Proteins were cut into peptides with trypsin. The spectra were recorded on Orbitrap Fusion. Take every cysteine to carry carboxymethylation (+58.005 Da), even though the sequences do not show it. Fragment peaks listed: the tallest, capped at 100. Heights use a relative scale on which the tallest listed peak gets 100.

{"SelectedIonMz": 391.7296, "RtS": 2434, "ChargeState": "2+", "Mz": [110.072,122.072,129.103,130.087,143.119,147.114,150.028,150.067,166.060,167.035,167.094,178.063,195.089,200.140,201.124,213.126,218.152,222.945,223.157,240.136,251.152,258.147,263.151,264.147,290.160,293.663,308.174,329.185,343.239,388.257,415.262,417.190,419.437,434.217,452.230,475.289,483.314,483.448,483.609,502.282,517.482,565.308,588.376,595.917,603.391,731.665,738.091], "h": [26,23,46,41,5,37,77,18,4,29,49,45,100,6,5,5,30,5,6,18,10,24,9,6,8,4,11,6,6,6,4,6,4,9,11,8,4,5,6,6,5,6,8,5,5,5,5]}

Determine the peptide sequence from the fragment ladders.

The precursor is at m/z 391.7296, its charge is 2+, and its neutral mass is 781.445 Da.

y-ion ladder, read starting at the C-terminus, from H2O plus a proton (19.018):
y1 147.114: +128.096 = K
y2 218.152: +71.038 = A
y4 388.257: +170.105 = a gap (could be A + V, or G + L/I, in either order)
y5 475.289: +87.032 = S
y6 588.376: +113.087 = L/I
Interval from the last y ion to the full peptide (MH+): 194.08 = a gap (could be G + H, in either order)

b series | from N-terminus | start H+ (1.007):
b2 195.089: +194.082 = a gap (could be G + H, in either order)
b3 308.174: +113.085 = L/I
b5 452.230: +144.056 = a gap (could be G + S, in either order)
b6 565.308: +113.078 = L/I
What is left from the last b ion to MH+ less water: 199.13 = a gap (could be A + K, in either order)

The complement of y 388.257 lies 57.03 from b 452.230: G

Together the steps give [194.082 Da]LSGLAK, with each open stretch written as its mass. Mass does not tell L from I, so L stands for either.

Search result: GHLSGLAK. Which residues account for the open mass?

194.082 = GH (calculated 194.080)
Its calculated mass is 781.445 Da, and the precursor gives 781.445.

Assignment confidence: very high, 99%
Peak annotations: 110.072 immonium H | 129.103 y1-18 | 130.087 y1-17 | 147.114 y1 | 167.094 a2 | 195.089 b2 | 200.140 y2-18 | 201.124 y2-17 | 218.152 y2 | 223.157 internal-HL-28 | 240.136 internal-LSG-18 | 251.152 internal-HL | 258.147 internal-LSG | 290.160 b3-18 | 308.174 b3 | 329.185 internal-SGLA | 388.257 y4 | 434.217 b5-18 | 452.230 b5 | 475.289 y5 | 565.308 b6 | 588.376 y6